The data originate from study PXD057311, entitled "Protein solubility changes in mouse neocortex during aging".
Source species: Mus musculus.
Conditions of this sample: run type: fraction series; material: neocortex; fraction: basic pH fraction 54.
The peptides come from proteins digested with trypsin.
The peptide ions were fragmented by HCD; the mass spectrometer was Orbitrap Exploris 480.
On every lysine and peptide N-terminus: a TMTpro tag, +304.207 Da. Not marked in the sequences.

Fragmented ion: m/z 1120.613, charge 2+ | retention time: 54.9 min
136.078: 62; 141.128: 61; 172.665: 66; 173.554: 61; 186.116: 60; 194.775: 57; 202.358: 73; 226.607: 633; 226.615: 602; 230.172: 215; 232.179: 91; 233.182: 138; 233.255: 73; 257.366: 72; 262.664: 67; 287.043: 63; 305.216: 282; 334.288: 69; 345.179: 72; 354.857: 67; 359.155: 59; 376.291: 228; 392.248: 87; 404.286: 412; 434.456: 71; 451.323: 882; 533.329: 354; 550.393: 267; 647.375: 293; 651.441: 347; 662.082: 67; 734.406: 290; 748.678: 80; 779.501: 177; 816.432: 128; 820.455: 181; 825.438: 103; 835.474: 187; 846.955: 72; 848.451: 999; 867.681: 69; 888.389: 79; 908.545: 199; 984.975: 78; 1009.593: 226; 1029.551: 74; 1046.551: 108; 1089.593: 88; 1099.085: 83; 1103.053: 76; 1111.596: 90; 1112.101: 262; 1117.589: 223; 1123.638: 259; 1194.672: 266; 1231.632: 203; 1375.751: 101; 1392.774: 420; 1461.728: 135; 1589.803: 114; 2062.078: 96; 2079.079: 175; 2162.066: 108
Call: VENSNPTANTEQTVK - very strong
Formula: C82[13C]14H160N22[15N]4O34; Intensity explained: 62%; Source protein: Leucine-rich repeat-containing protein 7 (Lrrc7, Q80TE7); Protein positions: 596-610; Species: Mus musculus; Order not fixed by the main ion series: P6-T7
Fragment ions: cleaved tag (305.216); a1 (376.291); b1 (404.286); y1 (451.323); b2 (533.329); y2 (550.393); b3 (647.375); y3 (651.441); b4 (734.406); y4 (779.501); a5 (820.455); b5 (848.451); y5 (908.545); y6 (1009.593); b7 (1046.551); a8 (1089.593); prec-NH3^2+ (1112.101); b8 (1117.589); y7 (1123.638); y8 (1194.672); b9 (1231.632); y10-NH3 (1375.751); y10 (1392.774); b11 (1461.728)